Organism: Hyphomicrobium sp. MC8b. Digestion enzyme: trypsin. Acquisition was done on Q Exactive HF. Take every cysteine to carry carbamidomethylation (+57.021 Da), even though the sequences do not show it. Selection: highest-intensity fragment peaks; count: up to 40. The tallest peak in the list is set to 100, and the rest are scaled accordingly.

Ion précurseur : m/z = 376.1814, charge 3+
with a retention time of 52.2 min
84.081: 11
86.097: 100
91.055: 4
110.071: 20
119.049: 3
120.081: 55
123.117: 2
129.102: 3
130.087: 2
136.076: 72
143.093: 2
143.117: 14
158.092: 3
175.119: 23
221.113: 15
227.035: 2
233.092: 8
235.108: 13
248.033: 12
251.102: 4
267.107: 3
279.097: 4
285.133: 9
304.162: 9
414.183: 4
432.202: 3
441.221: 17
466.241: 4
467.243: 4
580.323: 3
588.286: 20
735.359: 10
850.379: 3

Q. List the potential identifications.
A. IYDFFHER [0.99]

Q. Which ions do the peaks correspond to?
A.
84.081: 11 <none>
86.097: 100 <imm. L/I>
91.055: 4 <none>
110.071: 20 <imm. H>
119.049: 3 <none>
120.081: 55 <imm. F>
123.117: 2 <none>
129.102: 3 <none>
130.087: 2 <none>
136.076: 72 <imm. Y>
143.093: 2 <none>
143.117: 14 <none>
158.092: 3 <y1-NH3+>
175.119: 23 <y1+>
221.113: 15 <y3++>
227.035: 2 <none>
233.092: 8 <none>
235.108: 13 <none>
248.033: 12 <none>
251.102: 4 <int. YD-CO>
267.107: 3 <int. HE>
279.097: 4 <int. YD>
285.133: 9 <int. FH>
304.162: 9 <y2+>
414.183: 4 <none>
432.202: 3 <int. FFH>
441.221: 17 <y3+>
466.241: 4 <none>
467.243: 4 <none>
580.323: 3 <none>
588.286: 20 <y4+>
735.359: 10 <y5+>
850.379: 3 <y6+>

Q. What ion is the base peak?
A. m/z 86.097, ion imm. L/I, the immonium ion of leucine or isoleucine.

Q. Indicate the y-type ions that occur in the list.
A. y1, y2, y3, y4, y5 and y6.